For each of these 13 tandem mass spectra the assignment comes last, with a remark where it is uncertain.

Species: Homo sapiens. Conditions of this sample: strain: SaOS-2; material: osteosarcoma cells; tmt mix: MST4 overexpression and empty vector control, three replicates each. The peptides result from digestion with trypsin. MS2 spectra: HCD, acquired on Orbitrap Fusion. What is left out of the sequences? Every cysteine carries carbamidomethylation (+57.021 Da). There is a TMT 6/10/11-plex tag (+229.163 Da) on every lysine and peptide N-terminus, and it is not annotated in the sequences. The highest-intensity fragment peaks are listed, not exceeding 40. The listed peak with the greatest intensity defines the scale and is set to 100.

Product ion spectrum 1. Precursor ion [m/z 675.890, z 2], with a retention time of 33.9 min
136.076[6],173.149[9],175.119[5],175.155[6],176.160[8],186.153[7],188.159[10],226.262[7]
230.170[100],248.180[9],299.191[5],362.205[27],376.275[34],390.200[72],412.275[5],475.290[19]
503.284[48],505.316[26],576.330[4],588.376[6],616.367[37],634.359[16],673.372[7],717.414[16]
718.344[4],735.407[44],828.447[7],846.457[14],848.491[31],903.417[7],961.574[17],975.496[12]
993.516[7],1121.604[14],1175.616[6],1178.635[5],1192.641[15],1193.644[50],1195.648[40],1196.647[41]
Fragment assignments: 376.275 (y1 +K), 505.316 (y2 +E), 634.359 (y3 +E), 735.407 (y4 +T), 848.491 (y5 +I), 961.574 (y6 +I), 390.200 (b1 +C), 503.284 (b2 +I), 616.367 (b3 +I), 717.414 (b4 +T), 846.457 (b5 +E), 975.496 (b6 +E), 828.447 (b5-H2O), 362.205 (a1), 475.290 (a2), 588.376 (a3), 230.170 (whole tag)
Proposed sequence: CIITEEK (high, 99%)
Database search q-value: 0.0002

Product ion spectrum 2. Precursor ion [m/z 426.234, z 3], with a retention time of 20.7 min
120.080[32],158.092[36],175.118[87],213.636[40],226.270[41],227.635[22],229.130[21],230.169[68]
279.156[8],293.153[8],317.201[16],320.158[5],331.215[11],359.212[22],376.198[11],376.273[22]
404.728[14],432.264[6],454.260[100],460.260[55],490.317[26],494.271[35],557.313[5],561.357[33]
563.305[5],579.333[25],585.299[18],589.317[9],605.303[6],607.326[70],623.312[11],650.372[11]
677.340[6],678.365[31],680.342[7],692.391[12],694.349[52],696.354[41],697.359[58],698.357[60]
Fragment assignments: 376.273 (y1 +K), 490.317 (y2 +N), 561.357 (y3 +A), 692.391 (y4 +M), 317.201 (b1 +S), 454.260 (b2 +H), 227.635 (b2²⁺), 585.299 (b3 +M), 293.153 (b3²⁺), 230.169 (whole tag)
Proposed sequence: SHMMANK (high, 99%)
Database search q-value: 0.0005

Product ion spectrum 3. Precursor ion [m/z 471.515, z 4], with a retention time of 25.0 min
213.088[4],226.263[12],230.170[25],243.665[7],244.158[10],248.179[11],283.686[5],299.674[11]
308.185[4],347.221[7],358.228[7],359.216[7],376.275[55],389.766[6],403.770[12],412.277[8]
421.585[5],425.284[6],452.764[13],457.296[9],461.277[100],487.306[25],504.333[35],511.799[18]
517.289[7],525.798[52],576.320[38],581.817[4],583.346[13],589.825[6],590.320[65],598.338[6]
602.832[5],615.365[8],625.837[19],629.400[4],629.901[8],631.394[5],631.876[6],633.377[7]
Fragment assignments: 376.275 (y1 +K), 504.333 (y2 +Q), 633.377 (y3 +E), 347.221 (b4²⁺), 461.277 (b6²⁺ +LD), 525.798 (b7²⁺ +E), 590.320 (b8²⁺ +E), 625.837 (b9²⁺ +A), 487.306 (y2-NH3), 244.158 (y2-NH3²⁺), 615.365 (y3-H2O), 308.185 (y3-H2O²⁺), 452.764 (b6-NH3²⁺), 517.289 (b7-NH3²⁺), 230.170 (whole tag)
Proposed sequence: RLHGLDEEAEQK (high, 99%)
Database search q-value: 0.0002

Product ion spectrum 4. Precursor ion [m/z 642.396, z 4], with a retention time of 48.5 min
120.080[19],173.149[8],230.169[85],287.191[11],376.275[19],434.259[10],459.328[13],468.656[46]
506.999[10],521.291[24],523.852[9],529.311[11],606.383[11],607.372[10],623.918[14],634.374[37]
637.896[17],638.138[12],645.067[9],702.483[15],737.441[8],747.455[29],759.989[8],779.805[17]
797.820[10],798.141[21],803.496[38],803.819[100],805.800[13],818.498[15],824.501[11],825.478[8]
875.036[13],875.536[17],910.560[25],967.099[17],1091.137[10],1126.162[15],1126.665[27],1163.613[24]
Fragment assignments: 376.275 (y1 +K), 459.328 (y4²⁺ +ALK), 523.852 (y5²⁺ +E), 702.483 (y6²⁺ +K), 468.656 (y6³⁺), 759.989 (y7²⁺ +D), 506.999 (y7³⁺), 875.036 (y9²⁺ +TE), 910.560 (y10²⁺ +A), 607.372 (y10³⁺), 967.099 (y11²⁺ +L), 645.067 (y11³⁺), 287.191 (b1 +G), 434.259 (b2 +F), 521.291 (b3 +S), 634.374 (b4 +L), 747.455 (b5 +L), 818.498 (b6 +A), 1163.613 (b9 +TED), 606.383 (a4), 637.896 (precursor-H2O⁴⁺), 638.138 (precursor-NH3⁴⁺), 120.080 (Imm-F), 230.169 (whole tag), 875.536 (y9²⁺ iso1)
Proposed sequence: GFSLLATEDKEALKK (high, 99%)
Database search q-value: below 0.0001

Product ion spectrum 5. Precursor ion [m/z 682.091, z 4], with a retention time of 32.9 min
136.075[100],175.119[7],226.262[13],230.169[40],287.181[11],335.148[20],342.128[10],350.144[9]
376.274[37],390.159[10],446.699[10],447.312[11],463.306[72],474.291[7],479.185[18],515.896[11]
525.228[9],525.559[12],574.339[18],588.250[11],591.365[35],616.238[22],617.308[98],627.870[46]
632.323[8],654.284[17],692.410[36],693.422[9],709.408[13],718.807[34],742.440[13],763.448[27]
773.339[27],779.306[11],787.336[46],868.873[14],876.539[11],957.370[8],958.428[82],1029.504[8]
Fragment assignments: 376.274 (y1 +K), 463.306 (y2 +S), 591.365 (y3 +Q), 692.410 (y4 +T), 763.448 (y5 +A), 876.539 (y6 +L), 617.308 (b4), 958.428 (b7 +PED), 654.284 (b10²⁺ +PHD), 718.807 (b11²⁺ +E), 787.336 (b12²⁺ +H), 525.228 (b12³⁺), 868.873 (b13²⁺ +Y), 574.339 (y3-NH3), 287.181 (y3-H2O²⁺), 474.291 (a3), 342.128 (DPE internal), 350.144 (DPH internal), 479.185 (EDPH internal), 779.306 (PHDEHY internal), 136.075 (Imm-Y), 230.169 (whole tag), 525.559 (b12³⁺ iso1)
Proposed sequence: SQGDPEDPHDEHYLLATQSK (high, 99%)
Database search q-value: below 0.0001

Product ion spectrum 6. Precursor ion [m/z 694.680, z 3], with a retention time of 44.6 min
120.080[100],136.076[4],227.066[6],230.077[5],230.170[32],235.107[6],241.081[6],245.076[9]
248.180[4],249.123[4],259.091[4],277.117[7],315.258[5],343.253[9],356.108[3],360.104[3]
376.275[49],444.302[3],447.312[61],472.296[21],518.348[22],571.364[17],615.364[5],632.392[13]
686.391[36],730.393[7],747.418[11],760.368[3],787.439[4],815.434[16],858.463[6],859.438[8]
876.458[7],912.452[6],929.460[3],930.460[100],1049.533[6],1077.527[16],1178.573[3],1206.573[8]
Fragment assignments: 376.275 (y1 +K), 447.312 (y2 +A), 518.348 (y3 +A), 632.392 (y4 +N), 747.418 (y5 +D), 876.458 (y6 +E), 343.253 (b1 +L), 472.296 (b2 +E), 571.364 (b3 +V), 686.391 (b4 +D), 815.434 (b5 +E), 930.460 (b6 +D), 1077.527 (b7 +F), 1206.573 (b8 +E), 615.364 (y4-NH3), 730.393 (y5-NH3), 859.438 (y6-NH3), 912.452 (b6-H2O), 315.258 (a1), 444.302 (a2), 787.439 (a5), 1049.533 (a7), 1178.573 (a8), 227.066 (DE-H2O internal), 230.077 (DN internal), 241.081 (EE-H2O internal), 245.076 (DE internal), 249.123 (FE-CO internal), 259.091 (EE internal), 277.117 (FE internal), 360.104 (DED internal), 120.080 (Imm-F), 230.170 (whole tag)
Proposed sequence: LEVDEDFEEDNAAK (high, 99%)
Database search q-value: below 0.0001

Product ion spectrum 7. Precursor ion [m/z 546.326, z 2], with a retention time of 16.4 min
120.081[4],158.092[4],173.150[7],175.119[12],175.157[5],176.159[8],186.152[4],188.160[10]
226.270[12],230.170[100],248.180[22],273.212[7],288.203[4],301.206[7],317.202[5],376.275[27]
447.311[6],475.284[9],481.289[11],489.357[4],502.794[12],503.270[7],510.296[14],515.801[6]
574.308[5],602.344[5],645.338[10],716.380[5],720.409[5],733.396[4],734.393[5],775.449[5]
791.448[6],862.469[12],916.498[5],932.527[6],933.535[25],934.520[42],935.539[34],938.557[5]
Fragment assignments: 376.275 (y1 +K), 447.311 (y2 +A), 775.449 (y6), 317.202 (b1 +S), 503.270 (b3 +GE), 574.308 (b4 +A), 645.338 (b5 +A), 716.380 (b6 +A), 230.170 (whole tag)
Proposed sequence: SGEAAAK (low, 55%); AASGEAK (very low, 35%)
The evidence is split between these peptides.

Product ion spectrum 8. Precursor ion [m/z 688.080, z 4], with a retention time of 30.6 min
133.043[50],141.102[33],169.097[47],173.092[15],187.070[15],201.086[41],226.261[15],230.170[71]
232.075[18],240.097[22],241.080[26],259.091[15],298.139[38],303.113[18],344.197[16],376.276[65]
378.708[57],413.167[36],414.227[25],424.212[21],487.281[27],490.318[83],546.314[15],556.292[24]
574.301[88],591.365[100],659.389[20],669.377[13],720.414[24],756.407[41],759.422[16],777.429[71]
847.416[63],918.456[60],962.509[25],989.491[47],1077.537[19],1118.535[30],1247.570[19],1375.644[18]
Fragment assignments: 376.276 (y1 +K), 490.318 (y2 +N), 591.365 (y3 +T), 720.414 (y4 +E), 777.429 (y5 +G), 962.509 (y7 +GQ), 1077.537 (y8 +D), 574.301 (b3 +EQS), 847.416 (b5 +IC), 918.456 (b6 +A), 989.491 (b7 +A), 1118.535 (b8 +E), 1247.570 (b9 +E), 1375.644 (b10 +Q), 759.422 (y5-H2O), 556.292 (b3-H2O), 669.377 (b4-H2O), 141.102 (PA-CO internal), 169.097 (PA internal), 173.092 (AE-CO internal), 187.070 (GE internal), 201.086 (AE internal), 232.075 (CA internal), 241.080 (EE-H2O internal), 259.091 (EE internal), 298.139 (PAE internal), 303.113 (CAA internal), 413.167 (PAED internal), 133.043 (Imm-C(cam)), 230.170 (whole tag)
Proposed sequence: EQSICAAEEQPAEDGQGETNK (high, 99%)
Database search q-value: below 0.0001

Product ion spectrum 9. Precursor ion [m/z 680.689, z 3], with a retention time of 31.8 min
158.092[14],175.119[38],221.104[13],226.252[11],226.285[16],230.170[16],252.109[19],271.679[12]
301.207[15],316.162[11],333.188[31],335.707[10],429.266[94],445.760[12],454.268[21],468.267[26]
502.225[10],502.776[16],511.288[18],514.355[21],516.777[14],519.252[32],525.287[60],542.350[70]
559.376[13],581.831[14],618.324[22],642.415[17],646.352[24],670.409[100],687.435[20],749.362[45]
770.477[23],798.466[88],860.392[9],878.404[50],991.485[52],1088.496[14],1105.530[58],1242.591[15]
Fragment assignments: 175.119 (y1 +R), 333.188 (y3 +GT), 519.252 (y5 +GE), 618.324 (y6 +V), 749.362 (y7 +M), 878.404 (y8 +E), 991.485 (y9 +L), 1105.530 (y10 +N), 1242.591 (y11 +H), 301.207 (b1 +A), 429.266 (b2 +Q), 542.350 (b3 +L), 670.409 (b4 +Q), 798.466 (b5 +Q), 468.267 (b6²⁺ +H), 525.287 (b7²⁺ +N), 581.831 (b8²⁺ +L), 646.352 (b9²⁺ +E), 158.092 (y1-NH3), 316.162 (y3-NH3), 502.225 (y5-NH3), 860.392 (y8-H2O), 1088.496 (y10-NH3), 516.777 (b7-NH3²⁺), 514.355 (a3), 642.415 (a4), 770.477 (a5), 252.109 (HN internal), 230.170 (whole tag)
Proposed sequence: AQLQQHNLEMVGEGTR (high, 99%)
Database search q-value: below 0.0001

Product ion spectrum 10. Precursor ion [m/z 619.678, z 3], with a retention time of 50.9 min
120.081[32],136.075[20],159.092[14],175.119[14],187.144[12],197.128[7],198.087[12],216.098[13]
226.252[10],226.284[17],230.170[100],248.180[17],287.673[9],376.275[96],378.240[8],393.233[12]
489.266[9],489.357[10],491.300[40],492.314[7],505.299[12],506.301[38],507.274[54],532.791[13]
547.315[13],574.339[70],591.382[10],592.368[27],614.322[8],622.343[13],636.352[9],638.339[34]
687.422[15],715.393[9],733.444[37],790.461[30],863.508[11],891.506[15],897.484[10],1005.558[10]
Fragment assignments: 376.275 (y1 +K), 491.300 (y2 +D), 638.339 (y3 +M(+15.99)), 393.233 (b1 +Y), 507.274 (b2 +N), 733.444 (b4 +IL), 790.461 (b5 +G), 891.506 (b6 +T), 1005.558 (b7 +N), 574.339 (y3-CH4SO), 687.422 (y4-CH4SO), 489.266 (b2-H2O), 592.368 (a3), 198.087 (TN-H2O internal), 216.098 (TN internal), 136.075 (Imm-Y), 230.170 (whole tag)
Proposed sequence: YNILGTNTIM(+15.99)DK (high, 99%)
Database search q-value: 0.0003

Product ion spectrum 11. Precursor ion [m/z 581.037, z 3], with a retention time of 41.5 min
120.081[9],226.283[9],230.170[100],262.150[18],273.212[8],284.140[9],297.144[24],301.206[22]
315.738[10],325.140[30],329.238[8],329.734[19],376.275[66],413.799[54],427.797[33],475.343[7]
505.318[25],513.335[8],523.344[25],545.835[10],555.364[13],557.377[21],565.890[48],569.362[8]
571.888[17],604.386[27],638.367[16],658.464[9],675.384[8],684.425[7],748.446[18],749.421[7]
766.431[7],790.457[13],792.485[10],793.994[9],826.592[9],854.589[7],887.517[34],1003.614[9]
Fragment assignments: 376.275 (y1 +K), 505.318 (y2 +E), 604.386 (y3 +V), 790.457 (y4 +W), 887.517 (y5 +P), 301.206 (b1 +A), 658.464 (b2 +K), 329.734 (b2²⁺), 854.589 (b4 +PV), 427.797 (b4²⁺), 569.362 (b6²⁺ +PW), 273.212 (a1), 826.592 (a4), 230.170 (whole tag)
Proposed sequence: AKPVPWVEK (high, 99%)
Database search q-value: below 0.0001

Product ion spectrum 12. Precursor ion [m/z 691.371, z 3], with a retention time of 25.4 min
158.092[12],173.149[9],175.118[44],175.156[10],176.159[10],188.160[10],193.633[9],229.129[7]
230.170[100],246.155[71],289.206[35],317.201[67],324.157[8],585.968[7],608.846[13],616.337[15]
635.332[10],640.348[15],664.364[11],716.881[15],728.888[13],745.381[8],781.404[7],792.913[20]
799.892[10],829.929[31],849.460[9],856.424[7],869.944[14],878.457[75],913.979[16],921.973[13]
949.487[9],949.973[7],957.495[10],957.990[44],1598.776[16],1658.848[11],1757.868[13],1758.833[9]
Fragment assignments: 175.118 (y1 +R), 246.155 (y2 +A), 616.337 (y5 +QLE), 745.381 (y6 +E), 608.846 (y8²⁺ +NK), 716.881 (y10²⁺ +SE), 781.404 (y11²⁺ +E), 1658.848 (y12 +P), 829.929 (y12²⁺), 878.457 (y13²⁺ +P), 585.968 (y13³⁺), 317.201 (b1 +S), 640.348 (b4 +PPE), 856.424 (b6 +SE), 664.364 (b8²⁺ +NK), 728.888 (b9²⁺ +E), 792.913 (b10²⁺ +Q), 849.460 (b11²⁺ +L), 913.979 (b12²⁺ +E), 949.487 (b13²⁺ +A), 158.092 (y1-NH3), 229.129 (y2-NH3), 869.944 (y13-NH3²⁺), 289.206 (a1), 324.157 (PPE internal), 230.170 (whole tag)
Proposed sequence: SPPESENKEQLEAR (high, 99%)
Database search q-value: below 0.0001

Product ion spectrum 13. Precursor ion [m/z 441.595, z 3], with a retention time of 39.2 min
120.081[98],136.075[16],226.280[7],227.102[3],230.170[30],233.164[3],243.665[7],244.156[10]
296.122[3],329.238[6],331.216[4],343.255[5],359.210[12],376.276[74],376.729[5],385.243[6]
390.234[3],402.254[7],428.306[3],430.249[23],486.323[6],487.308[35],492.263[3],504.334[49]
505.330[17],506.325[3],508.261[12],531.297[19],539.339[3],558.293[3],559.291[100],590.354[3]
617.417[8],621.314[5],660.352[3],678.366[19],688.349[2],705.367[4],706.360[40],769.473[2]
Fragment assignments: 376.276 (y1 +K), 504.334 (y2 +Q), 617.417 (y3 +L), 359.210 (b1 +E), 430.249 (b2 +A), 559.291 (b3 +E), 706.360 (b4 +F), 486.323 (y2-H2O), 487.308 (y2-NH3), 244.156 (y2-NH3²⁺), 688.349 (b4-H2O), 331.216 (a1), 402.254 (a2), 531.297 (a3), 678.366 (a4), 120.081 (Imm-F), 230.170 (whole tag)
Proposed sequence: EAEFLQK (high, 98%)
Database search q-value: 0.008